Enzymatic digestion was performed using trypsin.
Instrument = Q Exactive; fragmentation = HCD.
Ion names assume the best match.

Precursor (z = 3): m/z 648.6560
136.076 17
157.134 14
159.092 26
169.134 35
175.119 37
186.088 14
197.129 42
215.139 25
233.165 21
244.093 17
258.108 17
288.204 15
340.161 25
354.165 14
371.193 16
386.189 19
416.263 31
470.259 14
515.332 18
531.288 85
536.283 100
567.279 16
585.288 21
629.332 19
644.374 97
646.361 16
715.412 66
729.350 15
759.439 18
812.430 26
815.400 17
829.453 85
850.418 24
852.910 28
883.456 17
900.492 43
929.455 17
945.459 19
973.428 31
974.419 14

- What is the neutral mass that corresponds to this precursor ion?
  The m/z less the proton mass (1.00728), all multiplied by 3, is 1942.946 Da.

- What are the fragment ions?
  175.12 = y1 +R; 288.20 = y2 +L; 416.26 = y3 +Q; 531.29 = y4 +D; 644.37 = y5 +L; 715.41 = y6 +A; 829.45 = y7 +N; 900.49 = y8 +A; 258.11 = b2 +QE; 371.19 = b3 +L; 470.26 = b4 +V; 585.29 = b5 +D; 973.43 = b8 +WSD; 812.43 = y7-NH3; 354.17 = b3-NH3; 567.28 = b5-H2O; 186.09 = int. AN; 244.09 = int. DQ; 159.09 = immonium W

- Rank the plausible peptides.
  QELVDWSDAANALDQLR
Posterior probability: 0.99
Other possibilities: nothing close

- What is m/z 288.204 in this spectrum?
  The signal at m/z 288.204 corresponds to y2, namely the last 2 residues (LR), charge 1+.